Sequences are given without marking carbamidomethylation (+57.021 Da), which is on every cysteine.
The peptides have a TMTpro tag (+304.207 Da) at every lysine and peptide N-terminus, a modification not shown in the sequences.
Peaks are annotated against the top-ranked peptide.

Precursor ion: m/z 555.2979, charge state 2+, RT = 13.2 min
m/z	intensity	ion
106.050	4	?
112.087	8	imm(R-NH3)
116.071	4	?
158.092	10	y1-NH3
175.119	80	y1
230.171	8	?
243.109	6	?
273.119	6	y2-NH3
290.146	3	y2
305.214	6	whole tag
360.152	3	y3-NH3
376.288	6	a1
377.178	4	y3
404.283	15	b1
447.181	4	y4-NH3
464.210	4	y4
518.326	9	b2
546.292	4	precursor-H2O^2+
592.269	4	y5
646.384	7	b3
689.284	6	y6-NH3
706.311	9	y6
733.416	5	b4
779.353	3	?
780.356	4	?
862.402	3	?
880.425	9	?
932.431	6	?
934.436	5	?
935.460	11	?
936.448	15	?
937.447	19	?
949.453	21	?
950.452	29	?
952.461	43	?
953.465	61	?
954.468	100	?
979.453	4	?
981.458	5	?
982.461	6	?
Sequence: VNQSSDR
How sure: 0.99
Precursor error: +1.4 ppm | Explained intensity: 34% | Cleavages seen: 6 of 6 | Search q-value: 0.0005

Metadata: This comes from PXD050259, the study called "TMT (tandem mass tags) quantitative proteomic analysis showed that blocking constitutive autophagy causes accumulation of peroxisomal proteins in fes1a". The sample was taken from Arabidopsis thaliana. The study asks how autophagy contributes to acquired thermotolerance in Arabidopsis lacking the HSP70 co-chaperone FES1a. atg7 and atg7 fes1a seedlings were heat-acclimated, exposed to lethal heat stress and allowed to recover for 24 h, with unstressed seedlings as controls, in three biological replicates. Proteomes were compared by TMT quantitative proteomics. Experimental condition: material: seedlings; medium: MS solid medium. Peptides were generated by digestion with trypsin. Mass spectrometer Q Exactive HF, fragmentation HCD.